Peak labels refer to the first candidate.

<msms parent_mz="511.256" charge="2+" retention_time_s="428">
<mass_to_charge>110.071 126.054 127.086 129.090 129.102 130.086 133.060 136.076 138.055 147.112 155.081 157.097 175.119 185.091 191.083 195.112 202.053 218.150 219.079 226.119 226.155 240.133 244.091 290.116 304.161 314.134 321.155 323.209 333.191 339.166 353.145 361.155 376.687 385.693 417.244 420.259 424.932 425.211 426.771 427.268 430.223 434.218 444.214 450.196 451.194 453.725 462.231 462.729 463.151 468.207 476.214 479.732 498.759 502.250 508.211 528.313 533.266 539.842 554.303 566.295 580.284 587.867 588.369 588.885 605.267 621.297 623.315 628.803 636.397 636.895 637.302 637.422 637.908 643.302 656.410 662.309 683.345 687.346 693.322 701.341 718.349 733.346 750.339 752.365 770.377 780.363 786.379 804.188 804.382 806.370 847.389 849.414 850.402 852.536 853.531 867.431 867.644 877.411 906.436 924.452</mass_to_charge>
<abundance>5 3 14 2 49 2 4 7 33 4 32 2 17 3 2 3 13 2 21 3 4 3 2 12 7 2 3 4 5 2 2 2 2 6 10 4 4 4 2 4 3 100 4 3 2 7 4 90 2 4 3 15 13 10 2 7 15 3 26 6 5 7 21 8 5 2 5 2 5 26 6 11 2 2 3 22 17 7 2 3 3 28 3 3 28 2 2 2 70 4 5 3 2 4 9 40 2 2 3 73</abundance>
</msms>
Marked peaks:
- 175.119: y1 +R
- 304.161: y2 +E
- 417.244: y3 +I
- 554.303: y4 +H
- 683.345: y5 +E
- 770.377: y6 +S
- 385.693: y6++
- 867.431: y7 +P
- 434.218: y7++
- 924.452: y8 +G
- 462.729: y8++
- 155.081: b2 +PG
- 339.166: b4 +PS
- 468.207: b5 +E
- 605.267: b6 +H
- 718.349: b7 +I
- 847.389: b8 +E
- 752.365: y6-H2O
- 376.687: y6-H2O++
- 849.414: y7-H2O
- 850.402: y7-NH3
- 425.211: y7-H2O++
- 906.436: y8-H2O
- 453.725: y8-H2O++
- 321.155: b4-H2O
- 450.196: b5-H2O
- 127.086: a2
- 502.250: parent-H2O++
- 157.097: internal PS-CO
- 185.091: internal PS
- 314.134: internal PSE
- 451.194: internal PSEH
- 693.322: internal PSEHIE
- 110.071: immonium H
Top hit: PGPSEHIER
Confidence: 0.99
PTMs: none
Calculated monoisotopic mass: 1020.4989 Da
Share of listed intensity explained: 50%
Bond coverage: 8 of 8
Protein: Vasodilator-stimulated phosphoprotein (VASP, P50552)
Position in protein: 146-154
Precursor neutral mass: 1020.497 Da
Order not fixed by the main ion series: none

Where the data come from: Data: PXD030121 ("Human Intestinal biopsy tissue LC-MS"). Sampled organism(s): Homo sapiens. The sample: material: colon biopsy tissue; clinical group: severe ulcerative colitis; treatment: none (no infliximab history). Digestion of the proteins employed trypsin. Fragmentation by HCD; spectra measured on Orbitrap Exploris 480.